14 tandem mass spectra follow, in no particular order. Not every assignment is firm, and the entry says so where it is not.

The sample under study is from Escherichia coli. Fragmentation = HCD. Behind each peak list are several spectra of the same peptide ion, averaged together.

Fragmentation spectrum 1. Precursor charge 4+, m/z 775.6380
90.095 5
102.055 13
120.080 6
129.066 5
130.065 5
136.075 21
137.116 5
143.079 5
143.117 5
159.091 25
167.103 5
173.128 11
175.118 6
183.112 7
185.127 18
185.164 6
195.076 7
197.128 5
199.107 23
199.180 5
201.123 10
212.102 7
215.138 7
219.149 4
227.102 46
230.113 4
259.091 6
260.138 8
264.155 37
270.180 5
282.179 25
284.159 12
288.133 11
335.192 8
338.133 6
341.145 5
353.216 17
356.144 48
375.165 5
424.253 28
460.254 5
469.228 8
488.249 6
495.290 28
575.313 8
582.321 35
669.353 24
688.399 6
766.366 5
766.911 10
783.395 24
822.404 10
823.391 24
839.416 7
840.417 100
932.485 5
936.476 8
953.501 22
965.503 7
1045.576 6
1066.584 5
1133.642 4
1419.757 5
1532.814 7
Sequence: ISTWLELMK(+58.01)ADGINPEELLGNSSAAAPR(+58.01) [toss-up]; alternatively TGEQFERPVTVGYM(+15.99)YMLKLNHLVDDK [long shot]
More than one peptide fits the precursor and some of the fragments.
Fragment ions, assuming the first: b2 +IS (201.123); b4 +TW (488.249); y15-H2O(2+) (783.395); y16-NH3(2+) (840.417); b2-H2O (183.112); b3-H2O (284.159); a2 (173.128); a4 (460.254); SAA-H2O internal (212.102); SAA internal (230.113); PEE-H2O internal (338.133); NPE internal (341.145); PEE internal (356.144); STW internal (375.165); PEEL internal (469.228); PEELL internal (582.321); immonium E (102.055); immonium W (159.091)

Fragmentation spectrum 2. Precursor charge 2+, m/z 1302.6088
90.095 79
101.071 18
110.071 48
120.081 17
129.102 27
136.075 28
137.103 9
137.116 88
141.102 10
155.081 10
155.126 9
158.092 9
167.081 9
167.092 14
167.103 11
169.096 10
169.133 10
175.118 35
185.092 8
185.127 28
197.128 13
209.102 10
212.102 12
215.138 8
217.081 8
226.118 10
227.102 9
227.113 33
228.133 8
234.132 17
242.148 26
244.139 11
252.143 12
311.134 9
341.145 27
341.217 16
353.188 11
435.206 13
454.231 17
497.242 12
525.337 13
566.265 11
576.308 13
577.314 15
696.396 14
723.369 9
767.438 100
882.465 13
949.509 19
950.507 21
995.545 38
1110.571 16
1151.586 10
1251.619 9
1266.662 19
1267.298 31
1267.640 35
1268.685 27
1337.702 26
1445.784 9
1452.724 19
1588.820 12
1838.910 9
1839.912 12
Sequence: TDK(+45.99)TSLSYK(+45.99)DAGVDIDAGNALVGR(+45.99) [toss-up]; alternatively PSFTLADNEM(+15.99)EFGVGIHGEPGIDR [long shot]
More than one peptide fits the precursor and some of the fragments.
Fragment ions, assuming the first: b2 +TD (217.081); immonium Y (136.075)

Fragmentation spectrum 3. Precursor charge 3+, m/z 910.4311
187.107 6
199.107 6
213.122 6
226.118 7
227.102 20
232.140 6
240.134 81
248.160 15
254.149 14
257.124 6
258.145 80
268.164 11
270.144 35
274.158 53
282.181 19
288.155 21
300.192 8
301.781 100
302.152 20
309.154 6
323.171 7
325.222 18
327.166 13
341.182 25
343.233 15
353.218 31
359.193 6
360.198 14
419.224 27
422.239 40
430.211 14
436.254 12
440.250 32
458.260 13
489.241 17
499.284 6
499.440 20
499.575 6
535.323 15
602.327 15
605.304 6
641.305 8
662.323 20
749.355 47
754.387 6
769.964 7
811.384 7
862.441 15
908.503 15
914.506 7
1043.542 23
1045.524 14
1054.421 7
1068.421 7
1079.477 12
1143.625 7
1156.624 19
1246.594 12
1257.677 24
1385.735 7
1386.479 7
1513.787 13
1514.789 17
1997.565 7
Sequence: VATVSLPRSCAAAGT(+79.97)EC(+57.02)LISGWGNTK [likely]; alternatively VATVSLPRS(+79.97)CAAAGTEC(+57.02)LISGWGNTK [long shot]
Localization is not certain.
Fragment ions, assuming the first: y2 +TK (248.160); y4 +GN (419.224); y5 +W (605.304); y6 +G (662.323); y7 +S (749.355); y8 +I (862.441); b5 (458.260); b12 (1156.624); y11-H2O (1246.594); b3-H2O (254.149); b4-H2O (353.218); b5-H2O (440.250); ISG-H2O internal (240.134); ISG internal (258.145); TVS-H2O internal (270.144); VSL-H2O internal (282.181); TVS internal (288.155); VSL internal (300.192); ATVS internal (359.193)

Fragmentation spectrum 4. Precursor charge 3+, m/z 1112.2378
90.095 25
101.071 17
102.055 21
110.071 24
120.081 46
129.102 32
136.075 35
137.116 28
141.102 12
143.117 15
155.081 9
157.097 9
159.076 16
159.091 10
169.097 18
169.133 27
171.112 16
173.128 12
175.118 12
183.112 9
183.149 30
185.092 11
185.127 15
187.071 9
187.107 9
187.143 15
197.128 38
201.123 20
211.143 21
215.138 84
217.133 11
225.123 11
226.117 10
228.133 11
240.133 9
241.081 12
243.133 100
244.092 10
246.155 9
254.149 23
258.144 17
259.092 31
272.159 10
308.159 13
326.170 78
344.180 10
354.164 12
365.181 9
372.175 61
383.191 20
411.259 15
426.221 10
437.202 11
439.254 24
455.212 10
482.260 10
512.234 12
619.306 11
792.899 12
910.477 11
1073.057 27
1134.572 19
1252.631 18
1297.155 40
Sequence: IEELTGVPIDIISTGPDR(+10.01)TETMILR(+10.01)DPFDA [toss-up]
Fragment ions: y13(2+) (792.899); y20(2+) (1134.572); y23(2+) +PID (1297.155); b2 +IE (243.133); b3 +E (372.175); y2-H2O (187.071); b2-H2O (225.123); b3-H2O (354.164); a2 (215.138); a3 (344.180); TGV-H2O internal (240.133); GVP internal (254.149); TGV internal (258.144); LTG internal (272.159); PID internal (326.170); DR(+10.01)T-H2O internal (365.181); DR(+10.01)T internal (383.191); PIDI internal (439.254); DR(+10.01)TE internal (512.234); immonium E (102.055); immonium F (120.081)

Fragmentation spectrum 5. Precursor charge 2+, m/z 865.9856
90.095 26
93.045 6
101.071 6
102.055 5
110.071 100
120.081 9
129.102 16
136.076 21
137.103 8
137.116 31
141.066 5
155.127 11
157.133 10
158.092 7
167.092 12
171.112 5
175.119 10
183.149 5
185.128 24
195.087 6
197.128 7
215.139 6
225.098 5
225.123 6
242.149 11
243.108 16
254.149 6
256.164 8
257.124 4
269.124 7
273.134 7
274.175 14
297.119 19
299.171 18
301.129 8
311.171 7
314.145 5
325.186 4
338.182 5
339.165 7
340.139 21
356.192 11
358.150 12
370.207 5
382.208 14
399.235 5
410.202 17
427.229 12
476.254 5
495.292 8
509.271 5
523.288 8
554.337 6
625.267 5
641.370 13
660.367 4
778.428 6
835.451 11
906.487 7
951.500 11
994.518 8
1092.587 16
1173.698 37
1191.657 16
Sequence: LANAGIVVSAGHSNATLK(+8.01) [near certain]
Formula: C68[13C]6H127N21[15N]2O24; Residues whose order the peaks leave open: L1-A2, V8-S9, N14-L17
Fragment ions: y1 +K(+8.01) (155.127); y5 (554.337); y6 +S (641.370); y7 +H (778.428); y8 +G (835.451); y9 +A (906.487); y11 +VS (1092.587); y12 +V (1191.657); b2 +LA (185.128); b3 +N (299.171); b4 +A (370.207); b5 +G (427.229); y1-H2O (137.116); b5-NH3 (410.202); b6-NH3 (523.288); a2 (157.133); a5 (399.235); AGI internal (242.149); NAG internal (243.108); ANA internal (257.124); ANAG internal (314.145); NAGI internal (356.192); immonium H (110.071)

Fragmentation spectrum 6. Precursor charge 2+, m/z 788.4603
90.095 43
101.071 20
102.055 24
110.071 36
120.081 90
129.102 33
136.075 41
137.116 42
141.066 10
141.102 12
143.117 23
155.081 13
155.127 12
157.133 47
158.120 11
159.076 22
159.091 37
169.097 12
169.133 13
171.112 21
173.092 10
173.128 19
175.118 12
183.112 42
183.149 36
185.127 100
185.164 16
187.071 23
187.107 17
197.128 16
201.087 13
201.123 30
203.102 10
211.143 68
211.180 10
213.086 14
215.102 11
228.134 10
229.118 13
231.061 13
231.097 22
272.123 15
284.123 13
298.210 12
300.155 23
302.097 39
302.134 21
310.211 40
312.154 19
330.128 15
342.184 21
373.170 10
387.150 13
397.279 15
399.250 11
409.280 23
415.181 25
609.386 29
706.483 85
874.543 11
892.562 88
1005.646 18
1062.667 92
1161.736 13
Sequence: LADDVGIWPLVVIR(+10.01) [near certain]
Formula: C68[13C]6H120N14[15N]4O19; Residues whose order the peaks leave open: L1-A2, P9-V11, I13-R14
Fragment ions: y2 +IR(+10.01) (298.210); y3 +V (397.279); y6 +PLV (706.483); y7 +W (892.562); y8 +I (1005.646); y9 +G (1062.667); y10 +V (1161.736); b2 +LA (185.127); b3 +D (300.155); b4 +D (415.181); a2 (157.133); DVG internal (272.123); ADD internal (302.097); PLV internal (310.211); DDV internal (330.128); DDVG internal (387.150); PLVV internal (409.280); immonium W (159.091)

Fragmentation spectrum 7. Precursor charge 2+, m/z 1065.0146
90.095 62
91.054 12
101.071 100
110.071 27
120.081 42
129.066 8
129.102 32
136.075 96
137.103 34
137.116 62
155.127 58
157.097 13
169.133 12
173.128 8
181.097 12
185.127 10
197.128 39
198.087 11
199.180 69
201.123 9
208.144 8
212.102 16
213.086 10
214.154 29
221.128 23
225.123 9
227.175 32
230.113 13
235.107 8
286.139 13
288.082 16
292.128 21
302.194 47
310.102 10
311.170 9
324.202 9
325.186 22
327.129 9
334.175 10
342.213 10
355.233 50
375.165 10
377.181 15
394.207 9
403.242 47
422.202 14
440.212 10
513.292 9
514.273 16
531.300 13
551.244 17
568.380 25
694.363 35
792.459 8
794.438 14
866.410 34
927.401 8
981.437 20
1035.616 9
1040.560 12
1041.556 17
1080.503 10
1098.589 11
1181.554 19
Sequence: LIQLM(+57.02)NETVD(+57.02)GDYQTFK [long shot]; alternatively LIQLM(+57.02)NETVDGD(+57.02)YQTFK [long shot]; alternatively LIQLM(+57.02)NE(+57.02)TVDGDYQTFK [long shot]
Localization is not certain.
Fragment ions, assuming the first: b2 +LI (227.175); b3 +Q (355.233); y1-H2O (129.102); a2 (199.180); immonium Q (101.071); immonium F (120.081); immonium Y (136.075)

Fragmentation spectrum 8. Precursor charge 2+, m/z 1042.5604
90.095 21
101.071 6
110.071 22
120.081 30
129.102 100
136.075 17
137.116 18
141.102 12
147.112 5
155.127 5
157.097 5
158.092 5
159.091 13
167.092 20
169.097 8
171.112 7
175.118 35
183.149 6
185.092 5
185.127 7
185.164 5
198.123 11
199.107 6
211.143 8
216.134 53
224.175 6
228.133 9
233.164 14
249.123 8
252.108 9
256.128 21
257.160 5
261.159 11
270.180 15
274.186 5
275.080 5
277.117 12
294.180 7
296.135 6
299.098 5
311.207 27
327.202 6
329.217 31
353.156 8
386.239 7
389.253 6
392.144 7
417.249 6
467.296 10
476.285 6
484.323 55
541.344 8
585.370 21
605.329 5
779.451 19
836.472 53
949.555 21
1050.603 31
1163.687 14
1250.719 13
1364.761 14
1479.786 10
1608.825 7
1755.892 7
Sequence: SKIFEDNSLTIGH(+57.02)TPLVR [near certain]
Formula: C92H150N26O29; Residues whose order the peaks leave open: S1-K2, P15-L16
Fragment ions: y1 +R (175.118); y2 +V (274.186); y4 +PL (484.323); y5 +T (585.370); y6 +H(+57.02) (779.451); y7 +G (836.472); y8 +I (949.555); y9 +T (1050.603); y10 +L (1163.687); y11 +S (1250.719); y12 +N (1364.761); y13 +D (1479.786); y14 +E (1608.825); y15 +F (1755.892); b2 +SK (216.134); b3 +I (329.217); b4 +F (476.285); b5 +E (605.329); y1-NH3 (158.092); y2-NH3 (257.160); y4-NH3 (467.296); b2-H2O (198.123); b2-NH3 (199.107); b3-H2O (311.207); IG internal (171.112); PL-CO internal (183.149); PL internal (211.143); IF-CO internal (233.164); FE-CO internal (249.123); GH(+57.02) internal (252.108); IF internal (261.159); FE internal (277.117); H(+57.02)T internal (296.135); GH(+57.02)T internal (353.156); KIF internal (389.253); FED internal (392.144); immonium H (110.071); immonium F (120.081)

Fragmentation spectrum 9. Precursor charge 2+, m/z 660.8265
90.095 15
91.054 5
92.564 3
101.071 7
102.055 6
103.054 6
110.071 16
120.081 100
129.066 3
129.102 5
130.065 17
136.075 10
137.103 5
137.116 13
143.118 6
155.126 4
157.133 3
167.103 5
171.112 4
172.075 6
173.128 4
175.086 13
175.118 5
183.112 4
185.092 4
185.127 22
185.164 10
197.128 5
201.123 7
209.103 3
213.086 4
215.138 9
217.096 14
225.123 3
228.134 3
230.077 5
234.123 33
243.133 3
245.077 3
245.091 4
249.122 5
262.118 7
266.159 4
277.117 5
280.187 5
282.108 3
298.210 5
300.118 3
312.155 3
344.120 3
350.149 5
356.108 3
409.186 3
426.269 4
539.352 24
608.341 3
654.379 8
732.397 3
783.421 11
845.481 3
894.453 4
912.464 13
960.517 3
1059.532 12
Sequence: NFFEEDLQIR(+10.01) [near certain]
Formula: C53[13C]6H87N11[15N]4O19; Residues whose order the peaks leave open: N1-F2
Fragment ions: y1 +R(+10.01) (185.127); y2 +I (298.210); y3 +Q (426.269); y4 +L (539.352); y5 +D (654.379); y6 +E (783.421); y7 +E (912.464); y8 +F (1059.532); b2 +NF (262.118); b3 +F (409.186); y7-H2O (894.453); b2-NH3 (245.091); a2 (234.123); ED internal (245.077); FE-CO internal (249.122); FE internal (277.117); immonium Q (101.071); immonium E (102.055); immonium F (120.081)

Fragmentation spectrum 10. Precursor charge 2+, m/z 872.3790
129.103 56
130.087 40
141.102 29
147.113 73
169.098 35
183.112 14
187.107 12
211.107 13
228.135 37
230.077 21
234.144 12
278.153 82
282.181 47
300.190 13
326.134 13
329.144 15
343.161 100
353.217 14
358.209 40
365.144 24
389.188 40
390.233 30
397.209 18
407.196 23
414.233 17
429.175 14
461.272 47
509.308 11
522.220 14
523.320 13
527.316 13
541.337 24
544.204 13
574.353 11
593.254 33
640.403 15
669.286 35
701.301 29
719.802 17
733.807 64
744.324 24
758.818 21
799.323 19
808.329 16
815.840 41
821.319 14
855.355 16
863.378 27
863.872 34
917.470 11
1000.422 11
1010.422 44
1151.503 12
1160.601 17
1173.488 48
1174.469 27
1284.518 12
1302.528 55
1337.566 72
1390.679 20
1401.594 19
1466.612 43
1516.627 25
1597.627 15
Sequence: LNDVEYHESIDEMK and a sodium ion in place of a proton (+21.982 Da), position not fixed by the fragments [near certain]
Fragment ions: y1 +K (147.113); y2 +M (278.153); y3 +E (407.196); y4 +D(+21.98) (544.204); y6 +SI (744.324); y8 +HE (1010.422); y9 +Y (1173.488); y10 +E (1302.528); y11 +V (1401.594); y11(2+) (701.301); y12 +D (1516.627); y12(2+) (758.818); y13(2+) +N (815.840); b2 +LN (228.135); b3 +D (343.161); b11 (1337.566); b11(2+) (669.286); b12 +E (1466.612); b12(2+) (733.807); b13(2+) +M (799.323); y1-H2O (129.103); y1-NH3 (130.087); y3-H2O (389.188); y7-H2O (855.355); y10-H2O (1284.518); b2-NH3 (211.107); b3-NH3 (326.134); prec-H2O(2+) (863.378); prec-NH3(2+) (863.872); ND internal (230.077); NDV internal (329.144)

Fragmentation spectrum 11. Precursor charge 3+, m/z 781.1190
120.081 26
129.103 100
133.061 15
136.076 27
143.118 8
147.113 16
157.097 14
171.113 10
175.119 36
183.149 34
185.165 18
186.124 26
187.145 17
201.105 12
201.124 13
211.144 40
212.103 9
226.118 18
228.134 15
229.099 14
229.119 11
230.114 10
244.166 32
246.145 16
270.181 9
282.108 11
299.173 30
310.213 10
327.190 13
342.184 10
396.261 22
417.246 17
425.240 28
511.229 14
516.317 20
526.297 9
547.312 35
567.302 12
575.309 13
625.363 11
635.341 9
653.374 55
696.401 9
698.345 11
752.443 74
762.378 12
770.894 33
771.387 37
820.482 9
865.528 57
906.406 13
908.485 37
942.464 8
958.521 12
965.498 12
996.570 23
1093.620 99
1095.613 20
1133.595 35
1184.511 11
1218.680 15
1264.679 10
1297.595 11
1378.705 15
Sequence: LPGKP(+15.99)LVDINGKPMIVHVLER [very likely]; alternatively LPGKPLVDINGKPM(+15.99)IVHVLER [long shot]
Localization is not certain.
Formula: C106H181N29O28S; Residues whose order the peaks leave open: L1-P2, G3-K4, P5-K12, L19-E20
Fragment ions, assuming the first: y1 +R (175.119); y3 +LE (417.246); y4 +V (516.317); y5 +H (653.374); y5(2+) (327.190); y6 +V (752.443); y7 +I (865.528); y8 +M (996.570); y9 +P (1093.620); y9(2+) (547.312); b2 +LP (211.144); b4 +GK (396.261); a2 (183.149); GK internal (186.124); PM-CO internal (201.105); DI-CO internal (201.124); IN internal (228.134); PM internal (229.099); DI internal (229.119); GKP(+15.99) internal (299.173); PMI internal (342.184)

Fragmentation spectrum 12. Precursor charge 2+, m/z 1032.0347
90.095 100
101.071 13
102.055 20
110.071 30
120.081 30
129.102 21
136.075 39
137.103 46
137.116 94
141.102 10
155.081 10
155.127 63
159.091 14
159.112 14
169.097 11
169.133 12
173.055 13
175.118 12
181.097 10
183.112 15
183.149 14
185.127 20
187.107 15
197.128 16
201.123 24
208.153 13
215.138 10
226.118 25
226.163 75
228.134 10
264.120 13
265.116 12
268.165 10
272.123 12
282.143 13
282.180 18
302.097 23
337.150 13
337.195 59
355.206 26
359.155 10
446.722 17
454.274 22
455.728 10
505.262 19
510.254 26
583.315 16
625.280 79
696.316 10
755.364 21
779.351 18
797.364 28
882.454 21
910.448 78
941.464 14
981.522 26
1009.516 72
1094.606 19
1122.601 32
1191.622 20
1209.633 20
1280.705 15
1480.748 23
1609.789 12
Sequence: DR(+10.01)VEDATLVLSVGDEVEAK(+8.01) [near certain]
Formula: C74[13C]12H145N17[15N]6O34; Residues whose order the peaks leave open: D1-R2, V3-E4, G13-D14
Fragment ions: y1 +K(+8.01) (155.127); y2 +A (226.163); y3 +E (355.206); y4 +V (454.274); y5 +E (583.315); y7 +GD (755.364); y9 +SV (941.464); b2 +DR(+10.01) (282.143); b4 +VE (510.254); b5 +D (625.280); b6 +A (696.316); b7 +T (797.364); b8 +L (910.448); b9 +V (1009.516); b9(2+) (505.262); b10 +L (1122.601); b11 +S (1209.633); b14 +VGD (1480.748); b15 +E (1609.789); y1-H2O (137.116); y2-H2O (208.153); y3-H2O (337.195); y17-H2O(2+) (882.454); b2-NH3 (265.116); b7-H2O (779.351); b11-H2O (1191.622); a9 (981.522); a10 (1094.606); SV-CO internal (159.112); SV-H2O internal (169.097); GD internal (173.055); LS-H2O internal (183.112); SV internal (187.107); TL-H2O internal (197.128); LS internal (201.123); TL internal (215.138); VGD internal (272.123); GDE internal (302.097); SVGD internal (359.155); immonium E (102.055)

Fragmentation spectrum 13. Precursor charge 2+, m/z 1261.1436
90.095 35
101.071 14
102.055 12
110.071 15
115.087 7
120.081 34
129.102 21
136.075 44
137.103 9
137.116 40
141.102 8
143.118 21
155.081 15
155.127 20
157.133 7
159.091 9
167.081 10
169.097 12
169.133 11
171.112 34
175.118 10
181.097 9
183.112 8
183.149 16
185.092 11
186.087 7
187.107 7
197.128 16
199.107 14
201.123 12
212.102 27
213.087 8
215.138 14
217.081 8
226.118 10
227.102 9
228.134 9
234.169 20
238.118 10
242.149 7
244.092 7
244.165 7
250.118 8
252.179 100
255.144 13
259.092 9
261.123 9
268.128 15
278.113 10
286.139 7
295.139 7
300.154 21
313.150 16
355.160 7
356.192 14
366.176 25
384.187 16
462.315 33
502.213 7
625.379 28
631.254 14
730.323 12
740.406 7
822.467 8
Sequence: TPGGAPSTSEEVLEELALDYPLPK(+8.01) [very likely]
Formula: C106[13C]6H177N23[15N]2O40; Residues whose order the peaks leave open: T1-P2, P6-L18, P21-L22
Fragment ions: y1 +K(+8.01) (155.127); y2 +P (252.179); y4 +PL (462.315); y5 +Y (625.379); y6 +D (740.406); b2 +TP (199.107); b4 +GG (313.150); b5 +A (384.187); y1-H2O (137.116); y2-H2O (234.169); b2-H2O (181.097); b3-H2O (238.118); b4-H2O (295.139); b5-H2O (366.176); a2 (171.112); a3 (228.134); a5 (356.192); GGA internal (186.087); PGG internal (212.102); GAP internal (226.118); PST-H2O internal (268.128); PST internal (286.139); ALD internal (300.154); PSTSE internal (502.213); PSTSEE internal (631.254); immonium E (102.055); immonium Y (136.075)

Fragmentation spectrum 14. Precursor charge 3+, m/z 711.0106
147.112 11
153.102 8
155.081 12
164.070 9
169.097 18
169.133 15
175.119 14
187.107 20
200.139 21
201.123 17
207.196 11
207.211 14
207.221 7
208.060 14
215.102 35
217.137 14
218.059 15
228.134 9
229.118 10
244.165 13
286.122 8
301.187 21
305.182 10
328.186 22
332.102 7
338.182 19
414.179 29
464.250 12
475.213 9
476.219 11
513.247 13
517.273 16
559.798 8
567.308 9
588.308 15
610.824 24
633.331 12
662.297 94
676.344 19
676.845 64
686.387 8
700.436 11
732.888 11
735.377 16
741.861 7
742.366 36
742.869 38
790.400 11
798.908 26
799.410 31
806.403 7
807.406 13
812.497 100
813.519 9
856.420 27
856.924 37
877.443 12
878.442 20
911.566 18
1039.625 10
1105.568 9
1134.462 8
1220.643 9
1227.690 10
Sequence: (+226.08)-VDLMS(+226.08)FSGHKIYGPK [very likely]
Formula: C97H147N23O25S3; Residues whose order the peaks leave open: V1-S5, F6-I11
Fragment ions: y1 +K (147.112); y2 +P (244.165); y3 +G (301.187); y4 +Y (464.250); y10(2+) (567.308)